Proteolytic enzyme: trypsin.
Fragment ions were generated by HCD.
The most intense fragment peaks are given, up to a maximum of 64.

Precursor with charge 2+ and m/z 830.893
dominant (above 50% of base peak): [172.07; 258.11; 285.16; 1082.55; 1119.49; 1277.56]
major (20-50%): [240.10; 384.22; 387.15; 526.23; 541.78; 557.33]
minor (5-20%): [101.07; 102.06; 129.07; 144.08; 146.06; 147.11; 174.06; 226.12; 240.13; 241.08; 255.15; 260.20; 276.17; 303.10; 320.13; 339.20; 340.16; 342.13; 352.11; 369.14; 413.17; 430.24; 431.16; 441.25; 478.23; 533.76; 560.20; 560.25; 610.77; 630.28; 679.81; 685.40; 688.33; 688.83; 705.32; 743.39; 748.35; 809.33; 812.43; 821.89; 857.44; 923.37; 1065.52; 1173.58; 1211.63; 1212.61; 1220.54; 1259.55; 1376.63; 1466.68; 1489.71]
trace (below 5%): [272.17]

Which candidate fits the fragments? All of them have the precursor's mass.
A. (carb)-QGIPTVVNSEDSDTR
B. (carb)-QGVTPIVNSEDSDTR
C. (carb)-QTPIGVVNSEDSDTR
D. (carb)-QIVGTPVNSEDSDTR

Selected: D, (carb)-QIVGTPVNSEDSDTR.

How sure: confident, 99%
Fragment ions:
285.16	b2
172.07	b1
1119.49	y10
1277.56	y12
384.22	b3
276.17	y2
441.25	b4
1376.63	y13
1259.55	y12-H2O
560.25	y10²⁺
1220.54	y11
923.37	y8
102.06	imm(E)
144.08	a1
101.07	imm(Q)
1489.71	y14
630.28	y12-H2O²⁺
679.81	y13-H2O²⁺
821.89	p-H2O²⁺
809.33	y7
610.77	y11²⁺
478.23	y4